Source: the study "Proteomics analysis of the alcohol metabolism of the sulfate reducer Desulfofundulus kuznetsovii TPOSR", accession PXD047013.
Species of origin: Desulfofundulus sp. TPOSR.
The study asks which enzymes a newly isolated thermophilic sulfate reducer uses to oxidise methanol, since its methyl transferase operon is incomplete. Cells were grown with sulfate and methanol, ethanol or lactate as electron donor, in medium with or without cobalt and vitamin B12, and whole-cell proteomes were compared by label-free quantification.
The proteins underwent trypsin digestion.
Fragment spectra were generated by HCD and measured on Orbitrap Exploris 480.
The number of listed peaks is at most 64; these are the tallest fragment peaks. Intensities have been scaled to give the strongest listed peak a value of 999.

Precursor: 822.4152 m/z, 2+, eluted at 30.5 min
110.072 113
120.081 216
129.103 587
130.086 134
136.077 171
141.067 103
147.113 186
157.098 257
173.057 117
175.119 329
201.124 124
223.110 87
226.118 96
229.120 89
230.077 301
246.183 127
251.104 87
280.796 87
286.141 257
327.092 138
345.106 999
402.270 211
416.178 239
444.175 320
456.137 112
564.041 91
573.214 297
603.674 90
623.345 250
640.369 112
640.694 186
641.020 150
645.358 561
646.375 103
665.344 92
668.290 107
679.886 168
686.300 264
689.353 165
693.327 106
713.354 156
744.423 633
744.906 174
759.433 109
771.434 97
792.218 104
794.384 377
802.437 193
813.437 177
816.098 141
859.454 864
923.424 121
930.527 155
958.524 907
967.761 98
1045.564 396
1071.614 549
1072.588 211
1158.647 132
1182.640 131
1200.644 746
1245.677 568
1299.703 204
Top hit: DGGDVELVDVGADGVVK
Match confidence: confident
Other candidates: nothing close
PTMs: none | Mass error: +6.6 ppm | Cleavages seen: 12 of 16 | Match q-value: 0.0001 | Measured neutral mass: 1642.816 Da
Annotation:
| m/z | ion |
|---|---|
| 345.11 | b4 |
| 958.52 | y10 |
| 859.45 | y9 |
| 1200.64 | y12 |
| 744.42 | y8 |
| 129.10 | y1-H2O |
| 645.36 | y7 |
| 1071.61 | y11 |
| 444.18 | b5 |
| 230.08 | b3 |
| 573.21 | b6 |
| 686.30 | b7 |
| 157.10 | internal VG |
| 416.18 | a5 |
| 402.27 | y4 |
| 1299.70 | y13 |
| 147.11 | y1 |
| 327.09 | b4-H2O |
| 130.09 | y1-NH3 |
| 1182.64 | y12-H2O |
| 246.18 | y2 |
| 201.12 | internal VE-CO |
| 173.06 | b2 |
| 668.29 | b7-H2O |
| 229.12 | internal VE |